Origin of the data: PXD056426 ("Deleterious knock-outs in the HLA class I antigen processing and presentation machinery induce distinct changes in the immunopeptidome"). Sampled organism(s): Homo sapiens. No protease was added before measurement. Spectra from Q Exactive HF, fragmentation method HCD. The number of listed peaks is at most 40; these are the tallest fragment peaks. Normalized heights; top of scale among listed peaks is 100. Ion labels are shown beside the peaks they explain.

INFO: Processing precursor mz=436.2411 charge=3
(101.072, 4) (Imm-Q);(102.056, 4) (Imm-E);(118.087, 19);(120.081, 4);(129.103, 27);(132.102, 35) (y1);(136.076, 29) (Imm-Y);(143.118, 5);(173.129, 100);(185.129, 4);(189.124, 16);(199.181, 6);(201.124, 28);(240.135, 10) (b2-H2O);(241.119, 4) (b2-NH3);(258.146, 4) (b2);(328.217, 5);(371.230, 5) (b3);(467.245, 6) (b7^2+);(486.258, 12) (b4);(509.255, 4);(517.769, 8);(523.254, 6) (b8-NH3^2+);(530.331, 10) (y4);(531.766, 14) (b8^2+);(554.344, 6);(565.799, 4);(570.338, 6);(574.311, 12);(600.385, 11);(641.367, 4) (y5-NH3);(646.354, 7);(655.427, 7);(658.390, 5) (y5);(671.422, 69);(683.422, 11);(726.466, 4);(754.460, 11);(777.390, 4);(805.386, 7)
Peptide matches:
#1 KEIDYQRELL [high, 99%]
PTMs: none
Calculated mass: 1305.6929 Da
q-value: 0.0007
Species: Homo sapiens
Neutral mass: 1305.701 Da
Order not fixed by the main ion series: K1-E2
Another precursor seems to contribute: SLAARAIAV [z=2] - y1 at 118.087 | y2 at 189.124 | b2 at 201.124 | b6 at 570.338 | y6 at 600.385 | y7 at 671.422 | b7 at 683.422 | b8 at 754.460